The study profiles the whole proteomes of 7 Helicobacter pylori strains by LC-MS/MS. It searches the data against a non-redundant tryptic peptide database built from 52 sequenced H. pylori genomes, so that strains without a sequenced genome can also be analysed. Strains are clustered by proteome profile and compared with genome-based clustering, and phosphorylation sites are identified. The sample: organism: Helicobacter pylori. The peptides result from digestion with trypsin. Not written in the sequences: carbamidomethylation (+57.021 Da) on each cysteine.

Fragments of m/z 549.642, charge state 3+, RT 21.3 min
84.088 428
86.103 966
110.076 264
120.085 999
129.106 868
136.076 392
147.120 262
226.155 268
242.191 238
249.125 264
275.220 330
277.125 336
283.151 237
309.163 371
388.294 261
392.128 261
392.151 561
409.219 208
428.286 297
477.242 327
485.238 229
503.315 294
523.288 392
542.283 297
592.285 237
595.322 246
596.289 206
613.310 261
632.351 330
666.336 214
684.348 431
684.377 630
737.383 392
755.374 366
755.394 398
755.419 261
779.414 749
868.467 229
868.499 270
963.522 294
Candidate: KPTQSAAAIFEDIKK [almost certain]
Modifications: none | Molecular formula: C74H123N19O23 | Monoisotopic mass: 1645.9039 Da | Matched intensity: 34% | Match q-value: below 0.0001 | Protein: Translation initiation factor IF-2 (infB, P55972) | Position in protein: 234-248 | Taxon: Helicobacter pylori
Explained peaks: y3 at 388.294; y4 at 503.315; y5 at 632.351; y6 at 779.414; y8 at 963.522; b2 at 226.155; b5 at 542.283; b6 at 613.310; b7 at 684.377; b8 at 755.394; b9 at 868.499; b6-H2O at 595.322; b6-NH3 at 596.289; b7-H2O at 666.336; b8-H2O at 737.383